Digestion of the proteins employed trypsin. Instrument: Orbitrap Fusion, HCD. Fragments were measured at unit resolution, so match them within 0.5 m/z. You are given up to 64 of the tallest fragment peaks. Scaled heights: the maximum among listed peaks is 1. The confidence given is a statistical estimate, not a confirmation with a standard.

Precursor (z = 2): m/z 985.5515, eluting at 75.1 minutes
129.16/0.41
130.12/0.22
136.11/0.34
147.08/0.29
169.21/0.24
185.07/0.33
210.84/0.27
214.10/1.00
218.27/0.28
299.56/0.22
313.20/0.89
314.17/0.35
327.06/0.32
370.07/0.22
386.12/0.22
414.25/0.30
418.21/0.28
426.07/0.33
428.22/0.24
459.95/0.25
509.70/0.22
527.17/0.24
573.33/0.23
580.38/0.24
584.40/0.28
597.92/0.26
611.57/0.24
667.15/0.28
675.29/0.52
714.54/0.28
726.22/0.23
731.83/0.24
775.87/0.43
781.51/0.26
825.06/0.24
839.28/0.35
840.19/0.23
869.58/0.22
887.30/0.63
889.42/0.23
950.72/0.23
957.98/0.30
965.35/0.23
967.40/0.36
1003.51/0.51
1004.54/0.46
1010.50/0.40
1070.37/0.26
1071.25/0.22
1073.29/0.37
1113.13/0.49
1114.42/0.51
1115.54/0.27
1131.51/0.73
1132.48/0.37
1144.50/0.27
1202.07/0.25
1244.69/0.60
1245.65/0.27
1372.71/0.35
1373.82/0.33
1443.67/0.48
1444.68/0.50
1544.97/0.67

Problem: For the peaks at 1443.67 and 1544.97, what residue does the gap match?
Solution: With a residue mass of 101.05, threonine (T) matches the gap of 101.30.

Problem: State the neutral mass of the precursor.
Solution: 1969.088 Da; that is (m/z − 1.00728) times 2.

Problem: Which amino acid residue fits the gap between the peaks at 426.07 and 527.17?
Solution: The gap amounts to 101.10; the matching residue is threonine (T) at residue mass 101.05.

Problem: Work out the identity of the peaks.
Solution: 214.10: b2; 313.20: b3; 1131.51: y10; 1544.97: y14; 1244.69: y11; 675.29: y6; 1003.51: y9; 1444.68: y13+i; 1443.67: y13; 129.16: y1-H2O; 1132.48: y10+i; 967.40: b9; 839.28: b8; 1372.71: y12; 426.07: b4; 1373.82: y12+i; 147.08: y1; 218.27: y2; 418.21: y4; 1245.65: y11+i; 527.17: b5; 580.38: b6-H2O; 726.22: b7; 840.19: b8+i

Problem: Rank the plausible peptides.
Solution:
  VNVLTAQLQSLQEQSIAK [firm, 99%]

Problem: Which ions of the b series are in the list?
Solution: b2, b3, b4, b5, b7, b8 and b9.